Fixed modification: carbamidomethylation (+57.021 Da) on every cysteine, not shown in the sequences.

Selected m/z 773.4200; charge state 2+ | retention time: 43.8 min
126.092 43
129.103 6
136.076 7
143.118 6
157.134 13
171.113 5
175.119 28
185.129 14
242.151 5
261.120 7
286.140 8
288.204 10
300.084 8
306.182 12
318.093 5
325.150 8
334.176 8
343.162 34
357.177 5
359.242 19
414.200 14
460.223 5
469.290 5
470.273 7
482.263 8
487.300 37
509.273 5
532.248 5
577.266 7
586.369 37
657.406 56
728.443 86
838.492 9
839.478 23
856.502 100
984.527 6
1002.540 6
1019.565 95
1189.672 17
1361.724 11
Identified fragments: 175.119 y1 | 288.204 y2 | 359.242 y3 | 487.300 y4 | 586.369 y5 | 657.406 y6 | 728.443 y7 | 856.502 y8 | 1019.565 y9 | 1189.672 y10 | 1361.724 y12 | 185.129 b2 | 242.151 b3 | 357.177 b4 | 469.290 y4-H2O | 470.273 y4-NH3 | 839.478 y8-NH3 | 1002.540 y9-NH3 | 509.273 b5-H2O | 157.134 a2 | 171.113 int. AV | 286.140 int. DK(ac) | 306.182 int. K(ac)Y-CO | 334.176 int. K(ac)Y | 343.162 int. GDK(ac) | 414.200 int. AGDK(ac) | 577.266 int. DK(ac)YQ | 126.092 imm. K(ac)-NH3 | 136.076 imm. Y | 143.118 imm. K(ac)
ID: LAGDK(ac)YQAAVQALR
Confidence in the match: firm, 99%
Modified residues: acetylation on K5
Calculated monoisotopic mass: 1544.8311 Da
Error: -3.6 ppm
Taxon: Homo sapiens
Neutral mass: 1544.825 Da
Order not shown by the fragments: L1-A2

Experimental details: The origin of the sample is Homo sapiens. The peptides result from digestion with trypsin. Fragmented using HCD.